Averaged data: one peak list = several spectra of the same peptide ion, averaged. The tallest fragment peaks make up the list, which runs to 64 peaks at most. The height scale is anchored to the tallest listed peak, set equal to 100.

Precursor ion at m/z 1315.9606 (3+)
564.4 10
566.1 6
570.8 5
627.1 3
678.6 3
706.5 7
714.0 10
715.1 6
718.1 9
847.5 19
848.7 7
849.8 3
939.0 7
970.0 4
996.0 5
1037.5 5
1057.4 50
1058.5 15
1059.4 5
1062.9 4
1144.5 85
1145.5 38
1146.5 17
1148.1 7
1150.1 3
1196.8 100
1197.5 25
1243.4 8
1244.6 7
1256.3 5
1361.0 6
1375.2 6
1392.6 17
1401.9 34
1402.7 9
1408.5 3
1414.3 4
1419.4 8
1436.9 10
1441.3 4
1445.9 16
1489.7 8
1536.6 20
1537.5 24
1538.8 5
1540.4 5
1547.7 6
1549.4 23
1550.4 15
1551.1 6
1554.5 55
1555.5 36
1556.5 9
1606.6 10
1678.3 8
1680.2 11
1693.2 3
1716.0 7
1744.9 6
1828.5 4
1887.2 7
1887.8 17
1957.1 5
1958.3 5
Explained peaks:
- y4, 564.4
- b12^2, 714.0
- b6-H2O, 718.1
- y7, 847.5
- b16^2, 939.0
- y17-H2O^2, 970.0
- y9, 1057.4
- y9 iso1, 1058.5
- y10, 1144.5
- y10 iso1, 1145.5
- y20^2, 1148.1
- y21^2, 1196.8
- b24-H2O^2, 1392.6
- b24^2, 1401.9
- b13-H2O, 1536.6
- y27-H2O^2, 1540.4
- y27^2, 1549.4
- b13, 1554.5
- b13 iso1, 1555.5
- y17, 1957.1
Call: EC[Carbamidomethyl]DLAM[Oxidation]LPLHTEQPPQIYDGYQSVSPLPADFLER - probable
Elemental formula: C175H265N43O57S2 | Share of listed intensity explained: 62% | Cleavages seen: 10 of 33 | Species: Escherichia coli

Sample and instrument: Sample: Escherichia coli. Note that fragmentation was by CID. Low-resolution MS/MS; allow 0.5 m/z on fragment masses.